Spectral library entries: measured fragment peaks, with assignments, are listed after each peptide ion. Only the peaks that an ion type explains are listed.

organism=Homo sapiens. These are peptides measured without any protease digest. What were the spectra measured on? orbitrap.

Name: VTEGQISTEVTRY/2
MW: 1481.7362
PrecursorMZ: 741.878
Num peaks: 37
102.055 3 E immonium
136.076 3 Y immonium
173.129 15 a2
183.113 19 b2-H2O
201.124 13 b2
213.088 4 internal-TE-H2O
231.098 11 internal-TE
288.120 5 internal-TEG
297.120 14 internal-EGQ-H2O
312.156 11 b3-H2O
315.131 13 internal-EGQ
330.167 3 b3
338.184 5 y2
369.178 2 b4-H2O
387.185 4 b4
416.180 9 internal-TEGQ
439.232 10 y3
497.237 6 b5-H2O
498.224 2 b5-NH3
515.247 8 b5
538.300 13 y4
539.786 2 y9-H2O++
610.326 3 b6-H2O
667.343 11 y5
768.390 23 y6
837.411 4 y7-H2O
855.422 100 y7
950.494 2 y8-H2O
968.510 62 y8
1079.538 2 y9-NH3
1096.558 14 y9
1136.563 6 y10-NH3
1153.584 48 y10
1264.618 4 y11-H2O
1265.597 3 y11-NH3
1282.636 30 y11
1383.691 5 y12
How sure: 99%

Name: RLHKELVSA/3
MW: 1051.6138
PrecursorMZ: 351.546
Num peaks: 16
84.082 69 K-NH3 immonium
86.097 90 L/I immonium
90.056 75 y1
110.072 21 H immonium
159.077 23 y2-H2O
177.088 100 y2
204.130 9 b3++
270.194 20 b2
323.694 33 y6++
379.256 9 a3
389.241 61 y4
407.253 60 b3
438.775 16 b7++
535.350 18 b4
664.391 99 b5
777.471 9 b6
How sure: 99%